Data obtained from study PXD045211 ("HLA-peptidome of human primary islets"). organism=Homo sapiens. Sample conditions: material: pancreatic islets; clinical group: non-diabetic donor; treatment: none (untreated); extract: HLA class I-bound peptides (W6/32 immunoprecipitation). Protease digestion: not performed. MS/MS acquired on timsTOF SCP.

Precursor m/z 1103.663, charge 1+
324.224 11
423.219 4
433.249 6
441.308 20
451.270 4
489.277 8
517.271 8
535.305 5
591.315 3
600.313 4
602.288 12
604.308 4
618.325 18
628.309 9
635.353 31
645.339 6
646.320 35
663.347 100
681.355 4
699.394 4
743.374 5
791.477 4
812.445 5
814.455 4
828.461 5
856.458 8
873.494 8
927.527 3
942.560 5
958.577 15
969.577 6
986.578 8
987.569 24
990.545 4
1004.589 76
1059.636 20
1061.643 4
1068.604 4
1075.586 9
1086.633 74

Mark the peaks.
441.31: y4, 433.25: b3, 663.35: b5, 873.49: b7, 986.58: b8, 517.27: b4-NH3, 645.34: b5-H2O, 646.32: b5-NH3, 743.37: b6-NH3, 856.46: b7-NH3, 969.58: b8-NH3, 635.35: a5, 958.58: a8, 1086.63: precursor-NH3, 324.22: int PLL

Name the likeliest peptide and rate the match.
{"RLYTEPLLV": "very strong"}

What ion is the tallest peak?
m/z 663.347 = b5; the first 5 residues (RLYTE), charge 1+.

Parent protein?
GPI-anchor transamidase component PIGT (PIGT, Q969N2), residues 507 to 515.